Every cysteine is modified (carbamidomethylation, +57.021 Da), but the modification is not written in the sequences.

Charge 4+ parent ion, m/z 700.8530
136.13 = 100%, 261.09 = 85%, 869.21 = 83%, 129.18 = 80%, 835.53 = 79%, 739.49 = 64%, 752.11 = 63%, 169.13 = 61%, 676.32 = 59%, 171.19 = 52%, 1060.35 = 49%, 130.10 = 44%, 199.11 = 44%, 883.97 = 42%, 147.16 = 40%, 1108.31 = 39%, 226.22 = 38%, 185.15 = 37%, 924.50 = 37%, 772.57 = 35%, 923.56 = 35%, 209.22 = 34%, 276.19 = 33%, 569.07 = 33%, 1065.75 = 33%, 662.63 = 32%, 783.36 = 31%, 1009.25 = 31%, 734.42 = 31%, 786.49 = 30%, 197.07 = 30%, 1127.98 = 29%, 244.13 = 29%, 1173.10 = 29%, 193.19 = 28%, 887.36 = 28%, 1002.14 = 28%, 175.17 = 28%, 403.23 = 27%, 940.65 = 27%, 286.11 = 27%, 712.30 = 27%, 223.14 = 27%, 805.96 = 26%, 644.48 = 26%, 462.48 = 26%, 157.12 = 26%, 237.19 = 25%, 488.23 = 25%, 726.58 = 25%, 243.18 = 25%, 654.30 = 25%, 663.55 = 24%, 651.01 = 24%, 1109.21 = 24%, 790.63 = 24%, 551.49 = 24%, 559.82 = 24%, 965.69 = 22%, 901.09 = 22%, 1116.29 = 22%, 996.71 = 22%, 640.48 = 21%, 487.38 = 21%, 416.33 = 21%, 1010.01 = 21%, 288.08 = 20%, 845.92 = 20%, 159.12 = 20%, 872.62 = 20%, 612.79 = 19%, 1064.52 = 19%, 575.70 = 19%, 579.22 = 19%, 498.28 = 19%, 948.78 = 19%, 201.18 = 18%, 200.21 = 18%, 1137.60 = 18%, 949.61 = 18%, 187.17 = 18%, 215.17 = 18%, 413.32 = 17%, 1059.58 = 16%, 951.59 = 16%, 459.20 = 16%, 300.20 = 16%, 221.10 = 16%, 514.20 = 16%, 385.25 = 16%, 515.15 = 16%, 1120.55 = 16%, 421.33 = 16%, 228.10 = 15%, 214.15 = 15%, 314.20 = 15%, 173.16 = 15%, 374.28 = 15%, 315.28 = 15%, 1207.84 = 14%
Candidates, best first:
#1 VPTSYPFRDGETDGAAAAAHALDLINK (firm)
Mods: none | Molecular formula: C123H190N34O41 | Precursor error: +0.0 ppm | Explained intensity: 25% | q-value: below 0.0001 | Protein: 4-aminobutyrate aminotransferase (gabT, I7FWM6) | Organism: Mycolicibacterium smegmatis | Neutral mass: 2799.383 Da
Peak annotations:
m/z 129.18: y1-18
m/z 136.13: imm Y
m/z 147.16: y1
m/z 169.13: a2
m/z 197.07: b2
m/z 243.18: y2-18
m/z 244.13: y2-17 or y4(2+)
m/z 261.09: y2
m/z 374.28: y3
m/z 385.25: b4
m/z 462.48: y8(2+)
m/z 487.38: y4
m/z 569.07: y11(2+)
m/z 752.11: y22(3+)
m/z 786.49: y7
m/z 923.56: y8
m/z 1065.75: y10
m/z 1120.55: b10
m/z 1207.84: y12

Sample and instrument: The sample originates from Mycolicibacterium smegmatis. Conditions of this sample: material: whole cells; medium: Middlebrook 7H9; time: mid-exponential phase (OD600 0.8); genotype: wild type. Protease: trypsin. Measured on Orbitrap Fusion. MS2 resolution: low (0.5 m/z tolerance).